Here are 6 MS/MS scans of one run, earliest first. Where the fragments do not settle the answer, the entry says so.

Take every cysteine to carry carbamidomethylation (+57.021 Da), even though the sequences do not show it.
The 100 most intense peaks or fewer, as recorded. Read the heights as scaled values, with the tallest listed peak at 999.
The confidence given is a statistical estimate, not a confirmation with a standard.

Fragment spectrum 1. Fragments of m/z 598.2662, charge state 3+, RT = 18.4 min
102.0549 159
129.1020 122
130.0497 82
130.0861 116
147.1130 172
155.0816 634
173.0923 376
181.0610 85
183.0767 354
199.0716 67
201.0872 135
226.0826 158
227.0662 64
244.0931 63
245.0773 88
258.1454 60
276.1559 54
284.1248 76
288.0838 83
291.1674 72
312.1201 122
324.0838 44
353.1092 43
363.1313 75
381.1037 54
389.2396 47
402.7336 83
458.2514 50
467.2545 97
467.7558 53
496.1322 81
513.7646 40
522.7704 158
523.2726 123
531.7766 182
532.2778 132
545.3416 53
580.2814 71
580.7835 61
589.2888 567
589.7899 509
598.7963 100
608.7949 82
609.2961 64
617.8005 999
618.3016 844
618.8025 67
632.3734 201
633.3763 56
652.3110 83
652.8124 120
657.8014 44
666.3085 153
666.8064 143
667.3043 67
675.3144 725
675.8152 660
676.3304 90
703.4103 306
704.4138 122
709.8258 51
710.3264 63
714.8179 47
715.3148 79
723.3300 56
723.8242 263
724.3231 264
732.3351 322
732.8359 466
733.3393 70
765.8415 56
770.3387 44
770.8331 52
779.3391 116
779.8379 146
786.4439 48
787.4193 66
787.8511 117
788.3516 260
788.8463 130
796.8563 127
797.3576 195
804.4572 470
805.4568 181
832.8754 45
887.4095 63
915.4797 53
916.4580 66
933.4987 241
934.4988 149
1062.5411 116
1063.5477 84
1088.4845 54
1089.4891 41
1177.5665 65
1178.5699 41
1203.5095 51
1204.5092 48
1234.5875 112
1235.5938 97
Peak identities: nothing assigned
ID: no peptide assigned

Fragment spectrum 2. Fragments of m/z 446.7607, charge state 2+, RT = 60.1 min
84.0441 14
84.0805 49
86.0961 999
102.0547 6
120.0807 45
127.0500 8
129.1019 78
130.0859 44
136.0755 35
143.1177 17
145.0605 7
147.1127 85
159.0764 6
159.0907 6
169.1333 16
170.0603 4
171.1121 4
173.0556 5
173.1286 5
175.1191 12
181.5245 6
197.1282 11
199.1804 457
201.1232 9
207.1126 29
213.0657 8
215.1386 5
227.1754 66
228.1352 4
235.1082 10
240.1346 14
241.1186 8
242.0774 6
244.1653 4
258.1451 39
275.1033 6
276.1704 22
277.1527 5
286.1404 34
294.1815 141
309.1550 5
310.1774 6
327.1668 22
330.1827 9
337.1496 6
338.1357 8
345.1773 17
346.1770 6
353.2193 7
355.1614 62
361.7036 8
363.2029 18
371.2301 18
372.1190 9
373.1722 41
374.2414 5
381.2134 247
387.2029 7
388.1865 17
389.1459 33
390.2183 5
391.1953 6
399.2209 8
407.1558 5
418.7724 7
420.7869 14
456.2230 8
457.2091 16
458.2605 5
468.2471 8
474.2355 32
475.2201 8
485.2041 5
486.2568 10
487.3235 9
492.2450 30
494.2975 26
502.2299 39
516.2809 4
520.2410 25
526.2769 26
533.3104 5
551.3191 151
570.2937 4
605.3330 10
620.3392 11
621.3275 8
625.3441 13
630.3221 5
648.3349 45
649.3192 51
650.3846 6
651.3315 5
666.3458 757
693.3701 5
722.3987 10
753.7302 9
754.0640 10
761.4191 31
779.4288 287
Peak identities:
- immonium E-H2O, 84.0441
- immonium K-NH3, 84.0805
- immonium L/I, 86.0961
- immonium E, 102.0547
- y1-H2O, 129.1019
- y1-NH3, 130.0859
- immonium Y, 136.0755
- y1, 147.1127
- a2, 199.1804
- b2, 227.1754
- internal-IY, 277.1527
- y3-H2O, 371.2301
- y6-H2O²⁺, 381.2134
- internal-YNE-H2O, 389.1459
- y6²⁺, 390.2183
- internal-IYN, 391.1953
- internal-YNE, 407.1558
- y4-NH3, 486.2568
- internal-IYNE, 520.2410
- y5-H2O, 648.3349
- y5-NH3, 649.3192
- y5, 666.3458
- y6-H2O, 761.4191
- y6, 779.4288
ID: LIYNELK (prob. 40%)

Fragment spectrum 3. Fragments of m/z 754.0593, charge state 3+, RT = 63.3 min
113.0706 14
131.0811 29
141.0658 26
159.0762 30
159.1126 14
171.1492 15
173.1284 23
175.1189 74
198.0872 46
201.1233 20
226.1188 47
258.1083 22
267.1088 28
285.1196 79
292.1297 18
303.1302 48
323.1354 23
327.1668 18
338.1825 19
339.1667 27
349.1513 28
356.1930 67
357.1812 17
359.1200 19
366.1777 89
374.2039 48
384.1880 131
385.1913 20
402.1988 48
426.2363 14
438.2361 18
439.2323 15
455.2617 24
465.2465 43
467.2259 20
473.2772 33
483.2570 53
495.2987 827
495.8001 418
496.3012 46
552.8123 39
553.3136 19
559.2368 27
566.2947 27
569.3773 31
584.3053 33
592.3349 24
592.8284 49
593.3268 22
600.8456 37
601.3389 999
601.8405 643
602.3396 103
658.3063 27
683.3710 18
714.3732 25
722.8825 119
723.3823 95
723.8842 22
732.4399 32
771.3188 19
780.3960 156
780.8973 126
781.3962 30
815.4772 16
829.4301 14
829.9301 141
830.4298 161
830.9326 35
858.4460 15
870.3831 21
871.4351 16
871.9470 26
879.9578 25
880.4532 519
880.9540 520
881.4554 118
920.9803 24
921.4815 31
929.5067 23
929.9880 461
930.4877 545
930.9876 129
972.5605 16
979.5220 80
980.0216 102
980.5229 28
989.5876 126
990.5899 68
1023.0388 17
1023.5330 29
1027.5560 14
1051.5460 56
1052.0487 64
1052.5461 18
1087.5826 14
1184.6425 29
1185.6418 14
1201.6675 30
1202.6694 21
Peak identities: nothing assigned
ID: no reliable match
A peptide near this m/z would explain some peaks: GTGSVVTVDQDPNTRYPVVVR [z=3] - b2 159.0762, y1 175.1189, b4 303.1302, b5 402.1988, y5 569.3773, y6 732.4399, y8 989.5876

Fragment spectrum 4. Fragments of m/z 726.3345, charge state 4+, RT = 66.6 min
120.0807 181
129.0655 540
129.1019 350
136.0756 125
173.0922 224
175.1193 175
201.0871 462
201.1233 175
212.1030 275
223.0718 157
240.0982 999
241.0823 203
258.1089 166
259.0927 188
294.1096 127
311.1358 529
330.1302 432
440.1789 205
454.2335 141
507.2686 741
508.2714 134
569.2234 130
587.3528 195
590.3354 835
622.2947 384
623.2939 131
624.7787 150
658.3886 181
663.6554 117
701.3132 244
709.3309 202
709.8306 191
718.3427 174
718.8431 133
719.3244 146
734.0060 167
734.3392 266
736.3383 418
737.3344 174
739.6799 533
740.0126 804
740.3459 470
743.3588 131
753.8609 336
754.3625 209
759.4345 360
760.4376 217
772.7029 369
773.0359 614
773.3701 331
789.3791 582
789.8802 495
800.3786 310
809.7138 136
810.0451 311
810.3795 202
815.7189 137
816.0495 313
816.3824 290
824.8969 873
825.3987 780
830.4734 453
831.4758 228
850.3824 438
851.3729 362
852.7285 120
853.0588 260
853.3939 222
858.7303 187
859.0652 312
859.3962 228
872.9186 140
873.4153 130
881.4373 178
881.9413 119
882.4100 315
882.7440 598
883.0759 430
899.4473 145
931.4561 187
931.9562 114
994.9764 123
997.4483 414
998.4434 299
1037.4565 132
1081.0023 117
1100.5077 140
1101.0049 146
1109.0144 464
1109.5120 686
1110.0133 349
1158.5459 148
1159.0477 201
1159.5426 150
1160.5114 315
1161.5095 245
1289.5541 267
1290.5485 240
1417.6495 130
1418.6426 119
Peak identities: nothing assigned
ID: no peptide assigned

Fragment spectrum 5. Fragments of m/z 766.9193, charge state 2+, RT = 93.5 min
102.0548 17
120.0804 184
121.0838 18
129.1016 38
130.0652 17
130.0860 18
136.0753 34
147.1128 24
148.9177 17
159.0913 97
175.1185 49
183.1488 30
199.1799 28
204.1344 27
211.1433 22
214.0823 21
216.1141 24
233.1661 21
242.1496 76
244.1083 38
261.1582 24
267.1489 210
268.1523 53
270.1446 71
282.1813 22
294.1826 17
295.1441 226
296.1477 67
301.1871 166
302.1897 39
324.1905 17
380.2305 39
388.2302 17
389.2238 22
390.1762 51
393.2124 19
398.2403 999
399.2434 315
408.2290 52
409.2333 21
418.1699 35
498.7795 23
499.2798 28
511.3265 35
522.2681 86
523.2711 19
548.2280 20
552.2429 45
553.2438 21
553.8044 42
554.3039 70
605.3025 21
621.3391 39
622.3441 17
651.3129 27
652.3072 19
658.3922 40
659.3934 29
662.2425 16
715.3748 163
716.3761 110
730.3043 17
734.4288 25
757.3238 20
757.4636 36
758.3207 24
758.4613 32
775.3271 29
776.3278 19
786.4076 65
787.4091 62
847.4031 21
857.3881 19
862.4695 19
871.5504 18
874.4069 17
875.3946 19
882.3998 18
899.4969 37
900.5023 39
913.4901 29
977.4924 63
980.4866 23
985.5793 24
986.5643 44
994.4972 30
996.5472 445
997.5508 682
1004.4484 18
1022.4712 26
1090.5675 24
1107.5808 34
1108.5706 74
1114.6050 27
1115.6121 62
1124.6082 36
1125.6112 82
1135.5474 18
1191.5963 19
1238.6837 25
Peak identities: nothing assigned
ID: no reliable match
A peptide near this m/z would explain some peaks: SSGWEDLVFIPPGK [z=2] - y1 147.1128, y2 204.1344, y3 301.1871, y4 398.2403, b4 418.1699, y5 511.3265, y6 658.3922, b6 662.2425, y7 757.4636, b7 775.3271

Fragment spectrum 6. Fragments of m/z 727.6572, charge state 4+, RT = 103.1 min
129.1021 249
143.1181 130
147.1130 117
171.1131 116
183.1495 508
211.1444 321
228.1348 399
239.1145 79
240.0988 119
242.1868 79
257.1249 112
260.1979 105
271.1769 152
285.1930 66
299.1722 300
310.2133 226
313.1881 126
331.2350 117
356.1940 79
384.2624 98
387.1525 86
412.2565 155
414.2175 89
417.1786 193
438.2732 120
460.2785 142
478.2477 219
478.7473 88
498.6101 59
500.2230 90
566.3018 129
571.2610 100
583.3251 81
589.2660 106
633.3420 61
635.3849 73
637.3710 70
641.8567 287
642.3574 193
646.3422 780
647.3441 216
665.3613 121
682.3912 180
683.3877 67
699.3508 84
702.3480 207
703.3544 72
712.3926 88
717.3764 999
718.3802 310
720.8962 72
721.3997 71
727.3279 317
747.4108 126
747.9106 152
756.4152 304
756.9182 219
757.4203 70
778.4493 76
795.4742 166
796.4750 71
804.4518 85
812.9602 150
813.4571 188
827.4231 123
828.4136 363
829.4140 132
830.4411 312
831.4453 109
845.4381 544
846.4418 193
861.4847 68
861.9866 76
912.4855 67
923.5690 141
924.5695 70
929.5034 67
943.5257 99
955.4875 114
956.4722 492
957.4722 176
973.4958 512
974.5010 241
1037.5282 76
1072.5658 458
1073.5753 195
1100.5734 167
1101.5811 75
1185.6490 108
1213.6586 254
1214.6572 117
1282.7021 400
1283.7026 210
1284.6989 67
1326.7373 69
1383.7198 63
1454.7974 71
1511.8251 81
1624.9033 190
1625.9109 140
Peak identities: nothing assigned
ID: no peptide assigned
A peptide near this m/z would explain some peaks: VAGAIGNVLKPGFDTALPIVQQAGEEALK [z=4] - y1 147.1130, b2 171.1131, b3 228.1348, y2 260.1979, b4 299.1722, y3 331.2350, b5 412.2565, y4 460.2785, y6 646.3422, b8 682.3912, y7 717.3764, b9 795.4742, y8 845.4381, b10 923.5690, y9 973.4958, y10 1072.5658, y11 1185.6490, y12 1282.7021, b16 1511.8251, b17 1624.9033

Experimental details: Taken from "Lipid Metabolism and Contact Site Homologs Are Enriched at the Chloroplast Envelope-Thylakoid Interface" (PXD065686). Sample: Lathyrus oleraceus. Pea chloroplasts were lysed, and membranes were separated on discontinuous then continuous sucrose gradients. Fractions were TCA-precipitated, gel-loaded and digested in-gel with trypsin. Peptides were run by nano-LC-MS/MS on a CSH C18 column with an Orbitrap Eclipse and searched with Mascot. The sample: material: chloroplast membrane fraction; extract: sucrose gradient membrane fraction, in-gel tryptic digest. The protease used was trypsin. Mass spectrometer: Orbitrap Eclipse.